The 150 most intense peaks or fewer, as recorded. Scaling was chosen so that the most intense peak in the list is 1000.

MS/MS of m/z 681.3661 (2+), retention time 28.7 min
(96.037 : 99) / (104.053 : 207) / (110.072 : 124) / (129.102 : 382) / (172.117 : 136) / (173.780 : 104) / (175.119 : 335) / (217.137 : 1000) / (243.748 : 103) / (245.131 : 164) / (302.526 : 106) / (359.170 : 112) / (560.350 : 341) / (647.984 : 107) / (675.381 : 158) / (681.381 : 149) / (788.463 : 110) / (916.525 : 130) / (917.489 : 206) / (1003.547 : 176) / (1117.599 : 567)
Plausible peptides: {"MINSGALN(deam)GLSKR": 0.99}
Modifications: deamidation on N8
Chemical formula: C56H100N18O19S
Calculated mass: 1360.7133 Da
Precursor mass error: +3.2 ppm
Explained intensity: 69%
Bond coverage: 7 of 12
Measured neutral mass: 1360.718 Da
Residues whose order the peaks leave open: M1-I2, G5-A6, G9-K12
Ions assigned: [(104.053, "imm. M"), (175.119, "y1"), (217.137, "a2"), (245.131, "b2"), (359.170, "b3"), (560.350, "y5"), (675.381, "y6"), (788.463, "y7"), (916.525, "y9"), (1003.547, "y10"), (1117.599, "y11")]

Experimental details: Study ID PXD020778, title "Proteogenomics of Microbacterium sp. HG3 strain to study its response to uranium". Sample organism: Microbacterium sp. Conditions of this sample: strain: HG3. Enzyme used for proteolysis: trypsin. Tandem mass spectra were obtained on Q Exactive HF.